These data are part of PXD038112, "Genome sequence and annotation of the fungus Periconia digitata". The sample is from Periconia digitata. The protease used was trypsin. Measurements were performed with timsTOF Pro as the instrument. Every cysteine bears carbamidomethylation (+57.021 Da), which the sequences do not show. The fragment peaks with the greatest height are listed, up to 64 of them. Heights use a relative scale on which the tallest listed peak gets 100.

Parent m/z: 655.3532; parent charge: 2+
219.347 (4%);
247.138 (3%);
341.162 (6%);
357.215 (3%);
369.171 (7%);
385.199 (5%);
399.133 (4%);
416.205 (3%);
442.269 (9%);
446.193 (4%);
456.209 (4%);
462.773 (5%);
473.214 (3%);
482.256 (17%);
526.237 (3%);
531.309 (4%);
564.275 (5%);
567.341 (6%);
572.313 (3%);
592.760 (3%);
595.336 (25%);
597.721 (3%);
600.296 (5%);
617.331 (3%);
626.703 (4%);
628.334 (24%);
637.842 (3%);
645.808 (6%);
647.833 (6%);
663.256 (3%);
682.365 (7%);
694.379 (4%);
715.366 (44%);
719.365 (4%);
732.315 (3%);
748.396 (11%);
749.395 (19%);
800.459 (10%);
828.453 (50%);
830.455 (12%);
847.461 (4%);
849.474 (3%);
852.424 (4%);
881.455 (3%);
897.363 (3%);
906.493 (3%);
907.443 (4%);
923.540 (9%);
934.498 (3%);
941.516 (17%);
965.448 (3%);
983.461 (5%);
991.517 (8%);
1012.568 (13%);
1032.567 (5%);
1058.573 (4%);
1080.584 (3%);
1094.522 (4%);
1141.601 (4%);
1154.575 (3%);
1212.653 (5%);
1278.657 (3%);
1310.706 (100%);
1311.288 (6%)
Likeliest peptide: PAEAILSGEPGLR
Estimated probability: 99%
Modifications: none
Formula: C57H96N16O19
Mass error: -9.1 ppm
Intensity explained: 42%
Backbone bonds with an ion: 8 of 12
Species: Periconia digitata
Observed mass: 1308.692 Da
Residues the ladder does not order: G8-E9, P10-R13
Peaks accounted for: 369.171 b4 | 442.269 y4 | 482.256 b5 | 567.341 a6 | 595.336 b6 | 628.334 y6 | 682.365 b7 | 715.366 y7 | 828.453 y8 | 923.540 y9-H2O | 941.516 y9 | 1012.568 y10 | 1141.601 y11 | 1212.653 y12